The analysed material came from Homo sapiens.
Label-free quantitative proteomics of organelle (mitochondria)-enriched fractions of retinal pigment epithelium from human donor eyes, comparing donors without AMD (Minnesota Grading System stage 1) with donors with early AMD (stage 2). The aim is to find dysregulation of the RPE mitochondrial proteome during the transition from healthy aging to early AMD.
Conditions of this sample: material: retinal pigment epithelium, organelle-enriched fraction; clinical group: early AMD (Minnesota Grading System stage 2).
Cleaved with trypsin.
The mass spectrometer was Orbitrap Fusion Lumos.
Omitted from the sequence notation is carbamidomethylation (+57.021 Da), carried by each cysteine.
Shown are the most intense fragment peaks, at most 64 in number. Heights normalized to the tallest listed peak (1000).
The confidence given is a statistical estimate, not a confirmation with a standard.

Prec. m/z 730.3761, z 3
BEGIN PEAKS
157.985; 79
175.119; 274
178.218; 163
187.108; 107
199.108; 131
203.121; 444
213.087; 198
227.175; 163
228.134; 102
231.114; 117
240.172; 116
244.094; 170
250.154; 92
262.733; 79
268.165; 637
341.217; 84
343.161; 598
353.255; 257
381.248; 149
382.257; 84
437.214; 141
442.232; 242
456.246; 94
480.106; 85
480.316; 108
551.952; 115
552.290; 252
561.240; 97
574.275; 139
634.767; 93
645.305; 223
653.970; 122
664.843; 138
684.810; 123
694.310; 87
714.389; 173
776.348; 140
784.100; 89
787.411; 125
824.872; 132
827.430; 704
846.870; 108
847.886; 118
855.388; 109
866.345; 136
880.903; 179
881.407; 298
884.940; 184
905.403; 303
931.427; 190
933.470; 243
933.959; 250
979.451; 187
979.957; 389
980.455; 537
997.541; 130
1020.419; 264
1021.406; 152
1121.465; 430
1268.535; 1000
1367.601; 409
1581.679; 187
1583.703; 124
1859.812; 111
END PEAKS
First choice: (pyro)-QVLPDPEVLEAVGDRQDGLR (0.90)
Chemical formula: C94H153N27O33
Explained intensity: 13%
Bond coverage: 6 of 19
From protein: Pre-B-cell leukemia transcription factor-interacting protein 1 (PBXIP1, Q96AQ6)
Protein positions: 231-250
Protein's organism: Homo sapiens
Observed mass: 2188.106 Da
Residues whose order the peaks leave open: Q1-L3, P6-E7, L9-L19
Marked peaks:
827.43 y15^2+
175.12 y1
933.47 y17^2+
884.94 y16^2+
714.39 y13^2+
664.84 y12^2+
Probable co-eluting peptide: GPLLVQDVVFTDEMAHFDR (3+), giving b3 268.17, b4 381.25, y3 437.21, b5 480.32, y4 574.28, y5 645.31, y6 776.35, y8 1020.42, y9 1121.47, y10 1268.54, y11 1367.60